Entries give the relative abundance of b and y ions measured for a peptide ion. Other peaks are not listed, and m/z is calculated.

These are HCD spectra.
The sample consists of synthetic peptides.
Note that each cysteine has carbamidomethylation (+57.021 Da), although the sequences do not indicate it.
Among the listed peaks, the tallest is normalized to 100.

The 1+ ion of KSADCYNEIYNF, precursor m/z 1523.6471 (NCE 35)
216.134: 4 "b2+"
280.129: 6 "y2+"
287.171: 9 "b3+"
402.198: 44 "b4+"
443.193: 4 "y3+"
562.229: 25 "b5+"
725.292: 60 "b6+"
839.335: 48 "b7+"
968.378: 100 "b8+"
1081.462: 75 "b9+"
1244.525: 27 "b10+"
1358.568: 8 "b11+"

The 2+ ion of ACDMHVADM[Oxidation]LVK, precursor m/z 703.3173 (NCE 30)
147.113: 100 "y1+"
232.075: 14 "b2+"
246.181: 43 "y2+"
347.102: 71 "b3+"
464.750: 14 "y8++"
506.301: 36 "y4+"
524.188: 36 "b9++"
530.270: 14 "y9++"
615.201: 43 "b5+"
621.328: 7 "y5+"
692.365: 50 "y6+"
714.270: 57 "b6+"
785.307: 14 "b7+"
791.433: 43 "y7+"
900.334: 36 "b8+"
928.492: 36 "y8+"
1047.369: 29 "b9+"
1160.453: 36 "b10+"

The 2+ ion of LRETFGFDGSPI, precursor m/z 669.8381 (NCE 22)
229.155: 100 "y2+"
316.187: 3 "y3+"
488.235: 1 "y5+"
500.283: 1 "b4+"
512.248: 1 "b9++"
555.764: 4 "b10++"
604.291: 3 "b11++"
647.351: 3 "b5+"
851.441: 4 "b7+"
966.468: 3 "b8+"
1023.489: 2 "b9+"
1110.521: 51 "b10+"